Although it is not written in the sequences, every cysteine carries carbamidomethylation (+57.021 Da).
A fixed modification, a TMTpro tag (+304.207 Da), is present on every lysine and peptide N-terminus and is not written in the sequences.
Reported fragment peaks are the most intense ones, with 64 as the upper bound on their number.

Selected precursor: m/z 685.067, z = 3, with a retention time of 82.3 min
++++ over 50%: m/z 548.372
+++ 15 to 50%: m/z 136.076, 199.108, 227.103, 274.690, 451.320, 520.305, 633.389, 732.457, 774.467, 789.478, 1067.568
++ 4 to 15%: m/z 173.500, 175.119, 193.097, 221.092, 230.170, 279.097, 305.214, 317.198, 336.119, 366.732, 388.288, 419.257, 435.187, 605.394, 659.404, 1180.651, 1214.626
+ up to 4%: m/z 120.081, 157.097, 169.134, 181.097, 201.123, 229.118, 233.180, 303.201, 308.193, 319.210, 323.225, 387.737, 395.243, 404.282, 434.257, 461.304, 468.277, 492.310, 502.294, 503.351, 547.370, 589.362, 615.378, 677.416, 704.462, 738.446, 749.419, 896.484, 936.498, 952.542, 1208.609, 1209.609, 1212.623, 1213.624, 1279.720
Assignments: {"y1": 451.320, "y2": 548.372, "y2^2": 274.690, "y3": 677.416, "y4": 774.467, "y4^2": 387.737, "b1": 419.257, "b2": 520.305, "b3": 633.389, "b4": 732.457, "b5": 789.478, "b6": 952.542, "b7": 1067.568, "b8": 1180.651, "b9": 1279.720, "y3-18": 659.404, "b2-18": 502.294, "b3-18": 615.378, "a2": 492.310, "a3": 605.394, "a4": 704.462, "int. VG": 157.097, "int. GY-28": 193.097, "int. PE-28": 199.108, "int. DL-28": 201.123, "int. GY": 221.092, "int. PE": 227.103, "int. DL": 229.118, "int. YD": 279.097, "int. GYD": 336.119, "int. VGYD": 435.187, "Y immonium": 136.076, "tag ion": 305.214}
Candidates, best first:
1. NTLVGYDLVPEPK | 99%
Modified residues: only the fixed ones | Protein: Cytochrome c oxidase subunit 5A, mitochondrial (Cox5a, P11240)

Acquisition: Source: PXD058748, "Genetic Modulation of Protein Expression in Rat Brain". Sampled organism(s): Rattus norvegicus. Sample conditions: material: whole brain. Enzyme used for proteolysis: trypsin. Tandem mass spectra were obtained on Orbitrap Fusion by means of HCD fragmentation.